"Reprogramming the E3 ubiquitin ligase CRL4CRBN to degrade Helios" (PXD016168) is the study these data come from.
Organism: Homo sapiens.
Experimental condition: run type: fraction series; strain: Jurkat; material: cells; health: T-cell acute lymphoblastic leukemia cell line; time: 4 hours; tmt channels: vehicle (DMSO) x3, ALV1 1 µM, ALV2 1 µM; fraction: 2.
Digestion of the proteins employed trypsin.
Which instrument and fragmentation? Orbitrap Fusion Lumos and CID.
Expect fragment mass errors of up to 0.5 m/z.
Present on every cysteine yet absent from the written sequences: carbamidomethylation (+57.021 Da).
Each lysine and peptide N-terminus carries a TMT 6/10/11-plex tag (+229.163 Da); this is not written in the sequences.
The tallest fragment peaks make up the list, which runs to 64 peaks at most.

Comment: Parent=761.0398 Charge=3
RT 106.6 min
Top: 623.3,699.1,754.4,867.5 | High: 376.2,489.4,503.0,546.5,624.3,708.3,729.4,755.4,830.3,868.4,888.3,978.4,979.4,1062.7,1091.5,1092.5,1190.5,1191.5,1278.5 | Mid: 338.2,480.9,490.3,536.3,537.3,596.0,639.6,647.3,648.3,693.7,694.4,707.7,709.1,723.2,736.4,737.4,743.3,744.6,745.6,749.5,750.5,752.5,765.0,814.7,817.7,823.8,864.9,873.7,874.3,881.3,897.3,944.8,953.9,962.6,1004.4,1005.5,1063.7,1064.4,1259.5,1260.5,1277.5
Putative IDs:
* ECEDSQLVSHLMSCK (0.99)
Mods: only the fixed ones | Elemental formula: C88[13C]8H159N23[15N]2O32S3 | Theoretical neutral mass: 2280.0954 Da | Precursor error: +0.9 ppm | Cleavages seen: 8 of 14 | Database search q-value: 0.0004 | Neutral mass: 2280.098 Da | Residues whose order the peaks leave open: E1-E3, D4-Q6, L7-S9
Interpreted peaks: y_1+ at 376.2 | y_6++ at 503.0 | y_2+ at 536.3 | y_7++ or b_7++ at 546.5 | y_8++ or b_8++ at 596.0 | y_3+ at 623.3 | y_3+ iso1 at 624.3 | b_3+ at 648.3 | b_10++ at 708.3 | y_4-H2O+ at 736.4 | y_4-NH3+ at 737.4 | y_4+ at 754.4 | y_4+ iso1 at 755.4 | y_12++ at 817.7 | b_12++ at 830.3 | b_13-NH3++ or b_13-H2O++ at 864.9 | y_5+ at 867.5 | y_5+ iso1 at 868.4 | b_13++ or y_13-NH3++ at 873.7 | b_6+ at 978.4 | y_6+ at 1004.4 | y_7+ or b_7+ at 1091.5 | b_8+ or y_8+ at 1190.5 | b_9-H2O+ at 1259.5 | b_9-NH3+ at 1260.5 | b_9+ at 1277.5